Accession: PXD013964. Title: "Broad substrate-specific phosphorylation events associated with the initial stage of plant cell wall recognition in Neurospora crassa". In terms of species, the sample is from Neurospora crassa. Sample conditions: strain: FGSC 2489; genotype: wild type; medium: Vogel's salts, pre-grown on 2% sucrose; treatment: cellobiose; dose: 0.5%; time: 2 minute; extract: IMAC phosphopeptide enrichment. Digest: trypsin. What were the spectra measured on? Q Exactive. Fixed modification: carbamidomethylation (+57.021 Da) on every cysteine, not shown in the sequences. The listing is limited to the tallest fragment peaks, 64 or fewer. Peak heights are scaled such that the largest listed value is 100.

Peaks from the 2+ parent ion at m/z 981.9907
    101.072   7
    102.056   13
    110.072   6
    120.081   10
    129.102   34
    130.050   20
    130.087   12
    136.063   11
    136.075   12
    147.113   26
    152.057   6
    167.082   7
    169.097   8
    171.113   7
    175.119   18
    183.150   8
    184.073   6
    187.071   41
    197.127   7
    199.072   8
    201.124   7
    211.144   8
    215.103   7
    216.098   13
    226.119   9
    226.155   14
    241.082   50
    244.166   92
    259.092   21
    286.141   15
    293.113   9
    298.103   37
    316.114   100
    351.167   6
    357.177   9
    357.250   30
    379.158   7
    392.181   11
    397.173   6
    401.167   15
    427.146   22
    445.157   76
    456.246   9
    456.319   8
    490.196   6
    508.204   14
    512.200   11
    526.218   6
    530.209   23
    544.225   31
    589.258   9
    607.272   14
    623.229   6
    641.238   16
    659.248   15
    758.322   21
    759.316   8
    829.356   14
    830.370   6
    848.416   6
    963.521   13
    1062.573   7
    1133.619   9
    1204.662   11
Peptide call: [-17.0265]-QEGSIGFGAAGDVVVFAVEK (very likely)
Mods: cyclisation to pyroglutamate on the N-terminus; Error: -3.4 ppm; Share of listed intensity explained: 20%; Taxon: Neurospora crassa; Observed mass: 1961.967 Da; Residues whose order the peaks leave open: Q1-E2, S4-G8, G11-E19
Fragment ions: 241.08 [b2+], 298.10 [b3+], 129.10 [y1-H2O+], 147.11 [y1+], 102.06 [immonium E], 130.09 [y1-NH3+], 1204.66 [y12+], 120.08 [immonium F], 1133.62 [y11+], 101.07 [immonium Q], 1062.57 [y10+], 830.37 [b9+]